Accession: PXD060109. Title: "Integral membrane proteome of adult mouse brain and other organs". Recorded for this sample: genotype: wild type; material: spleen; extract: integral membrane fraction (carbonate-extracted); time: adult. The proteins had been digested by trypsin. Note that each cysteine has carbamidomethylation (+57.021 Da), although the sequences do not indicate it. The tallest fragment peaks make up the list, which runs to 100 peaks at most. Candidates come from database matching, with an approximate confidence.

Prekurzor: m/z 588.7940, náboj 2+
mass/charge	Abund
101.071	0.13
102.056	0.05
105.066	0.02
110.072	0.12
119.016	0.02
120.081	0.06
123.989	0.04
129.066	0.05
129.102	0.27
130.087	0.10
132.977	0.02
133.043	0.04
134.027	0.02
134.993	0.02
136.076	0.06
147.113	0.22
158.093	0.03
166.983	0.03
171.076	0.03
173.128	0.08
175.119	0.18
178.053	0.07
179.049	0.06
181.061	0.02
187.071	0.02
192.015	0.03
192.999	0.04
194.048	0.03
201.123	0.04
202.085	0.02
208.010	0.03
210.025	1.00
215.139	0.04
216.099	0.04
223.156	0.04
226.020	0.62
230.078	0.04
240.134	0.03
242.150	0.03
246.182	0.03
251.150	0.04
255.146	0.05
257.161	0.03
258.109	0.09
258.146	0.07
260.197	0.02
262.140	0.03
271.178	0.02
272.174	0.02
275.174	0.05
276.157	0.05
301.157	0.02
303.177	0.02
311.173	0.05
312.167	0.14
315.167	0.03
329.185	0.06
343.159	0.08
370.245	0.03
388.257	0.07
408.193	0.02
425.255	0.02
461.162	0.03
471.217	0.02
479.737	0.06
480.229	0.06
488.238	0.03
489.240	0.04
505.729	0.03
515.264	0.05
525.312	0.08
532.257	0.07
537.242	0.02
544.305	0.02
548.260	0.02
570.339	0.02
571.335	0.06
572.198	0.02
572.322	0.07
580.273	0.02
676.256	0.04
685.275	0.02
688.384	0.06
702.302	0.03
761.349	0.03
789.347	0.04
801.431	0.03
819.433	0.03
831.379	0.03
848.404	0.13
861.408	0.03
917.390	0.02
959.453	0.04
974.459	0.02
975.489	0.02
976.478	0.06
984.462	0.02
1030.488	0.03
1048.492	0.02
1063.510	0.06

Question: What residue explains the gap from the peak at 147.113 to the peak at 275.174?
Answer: Gap: 128.061 | Match: glutamine (Q) | Residue mass: 128.059

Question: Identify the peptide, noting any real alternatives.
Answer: LSQCYHLQK
Posterior probability: 99%

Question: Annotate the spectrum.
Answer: y1-H2O = 129.10; y1 = 147.11; immonium Q = 101.07; y6 = 848.40; immonium H = 110.07; y1-NH3 = 130.09; a2 = 173.13; y4 = 525.31; y3 = 388.26; y8++ = 532.26; y2-NH3 = 258.15; y5 = 688.38; b3 = 329.19; y7-NH3++ = 480.23; y8 = 1063.51; immonium Y = 136.08; y7 = 976.48; y2 = 275.17; b3-H2O = 311.17; b2 = 201.12; b6 = 789.35; immonium C(cam) = 133.04; y7-NH3 = 959.45; a6 = 761.35; int(CYH) = 461.16; y6-NH3 = 831.38; b8 = 1030.49; y2-H2O = 257.16